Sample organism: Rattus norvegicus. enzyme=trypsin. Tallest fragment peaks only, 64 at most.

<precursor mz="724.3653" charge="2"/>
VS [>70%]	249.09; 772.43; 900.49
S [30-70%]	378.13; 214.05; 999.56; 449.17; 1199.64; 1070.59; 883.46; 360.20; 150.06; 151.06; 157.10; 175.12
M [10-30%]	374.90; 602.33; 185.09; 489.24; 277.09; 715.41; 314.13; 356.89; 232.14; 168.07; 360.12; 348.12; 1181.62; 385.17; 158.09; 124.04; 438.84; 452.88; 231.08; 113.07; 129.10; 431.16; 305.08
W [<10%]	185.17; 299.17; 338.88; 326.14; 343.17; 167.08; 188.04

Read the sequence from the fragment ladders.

Precursor m/z 724.3653 at 2+ works out to 1446.716 Da neutral mass.

Series: y; read from: C-terminus; start: water plus a proton (19.018):
y1 175.12: +156.10 = R
y2 232.14: +57.02 = G
y3 360.20: +128.06 = Q
y4 489.24: +129.04 = E
y5 602.33: +113.09 = L/I
y6 715.41: +113.08 = L/I
y7 772.43: +57.02 = G
y8 900.49: +128.06 = Q
y9 999.56: +99.07 = V
y10 1070.59: +71.03 = A
y11 1199.64: +129.05 = E
Spacing between the final y ion and MH+: 248.08 = perhaps M(+15.99) + T (order unknown)

b ladder as read from the N-terminus, with a proton (1.007) as the base:
b2 249.09: +248.08 = perhaps M(+15.99) + T (order unknown)
b3 378.13: +129.04 = E
b4 449.17: +71.04 = A

From these steps alone: (248.08 Da)EAVQGLLEQGR. L = Leu or Ile.

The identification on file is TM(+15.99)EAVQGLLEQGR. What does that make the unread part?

Gap 248.08 -> TM(+15.99) (248.083)
Calculated mass 1446.714 Da; observed 1446.716 Da.

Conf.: firm
Peak annotations: 158.09 y1-NH3, 175.12 y1, 185.09 b2-CH4SO, 231.08 b2-H2O, 232.14 y2, 249.09 b2, 277.09 internal M(+15.99)E, 299.17 internal AVQ, 314.13 b3-CH4SO, 343.17 y3-NH3, 348.12 internal M(+15.99)EA, 360.12 b3-H2O, 360.20 y3, 378.13 b3, 385.17 b4-CH4SO, 431.16 b4-H2O, 449.17 b4, 489.24 y4, 602.33 y5, 715.41 y6, 772.43 y7, 883.46 y8-NH3, 900.49 y8, 999.56 y9, 1070.59 y10, 1181.62 y11-H2O, 1199.64 y11